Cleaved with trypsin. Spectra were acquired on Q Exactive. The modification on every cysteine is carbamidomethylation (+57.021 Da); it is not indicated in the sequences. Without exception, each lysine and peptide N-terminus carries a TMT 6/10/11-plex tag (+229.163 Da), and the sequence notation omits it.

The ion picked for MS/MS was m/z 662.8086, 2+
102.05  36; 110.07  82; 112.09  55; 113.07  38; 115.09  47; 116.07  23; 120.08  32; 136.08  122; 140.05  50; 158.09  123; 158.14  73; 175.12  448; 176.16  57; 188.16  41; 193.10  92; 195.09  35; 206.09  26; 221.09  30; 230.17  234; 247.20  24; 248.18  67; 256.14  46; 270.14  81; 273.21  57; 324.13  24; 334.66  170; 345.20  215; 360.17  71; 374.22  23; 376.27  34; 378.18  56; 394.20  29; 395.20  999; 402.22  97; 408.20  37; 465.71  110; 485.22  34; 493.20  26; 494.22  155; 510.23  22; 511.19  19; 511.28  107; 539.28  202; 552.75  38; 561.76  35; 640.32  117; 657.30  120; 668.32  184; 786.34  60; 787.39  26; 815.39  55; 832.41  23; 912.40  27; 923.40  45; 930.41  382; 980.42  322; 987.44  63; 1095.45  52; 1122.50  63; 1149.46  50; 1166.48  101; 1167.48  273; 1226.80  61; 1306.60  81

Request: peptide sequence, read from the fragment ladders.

The 2+ precursor ion, m/z 662.8086, has neutral mass 1323.603 Da.

y series read C-terminus first; origin at water plus a proton (19.018):
y1 175.12: +156.10 = R
y3 395.20: +220.08 = a gap that could be G + Y
y4 510.23: +115.03 = D
y5 657.30: +147.07 = F
y6 786.34: +129.04 = E
y7 923.40: +137.06 = H
y8 980.42: +57.02 = G
From the end of the y ladder to the whole peptide (MH+): 344.19 = D with the terminal +229.16

b ladder, starting at 1.007 for a proton, read from the N-terminus:
b1 345.20: +344.19 = D with the terminal +229.16
b2 402.22: +57.02 = G
b3 539.28: +137.06 = H
b4 668.32: +129.04 = E
b5 815.39: +147.07 = F
b6 930.41: +115.02 = D
b7 987.44: +57.03 = G
Last b -> MH+ - H2O (whole peptide): 319.16 = a gap that could be R + Y

b 987.44 plus y 175.12 differs from the neutral mass plus two protons by 163.06 = Y

The matching sequence is DGHEFDGYR, which has a calculated mass of 1323.605 Da.

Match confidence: almost certain, 99%
Fragment ions: 102.05 is immonium E, 110.07 is immonium H, 112.09 is immonium R-NH3, 120.08 is immonium F, 136.08 is immonium Y, 158.09 is y_1-NH3, 175.12 is y_1, 193.10 is int GY-CO, 195.09 is int GH, 221.09 is int GY, 230.17 is whole tag, 324.13 is int GHE, 334.66 is b_4++, 345.20 is b_1, 374.22 is a_2, 378.18 is y_3-NH3, 395.20 is y_3, 402.22 is b_2, 408.20 is b_5++, 465.71 is b_6++, 485.22 is b_7-H2O++, 493.20 is y_4-NH3, 494.22 is b_7++, 510.23 is y_4, 511.28 is a_3, 539.28 is b_3, 640.32 is a_4, 657.30 is y_5, 668.32 is b_4, 786.34 is y_6, 787.39 is a_5, 815.39 is b_5, 912.40 is b_6-H2O, 923.40 is y_7, 930.41 is b_6, 980.42 is y_8, 987.44 is b_7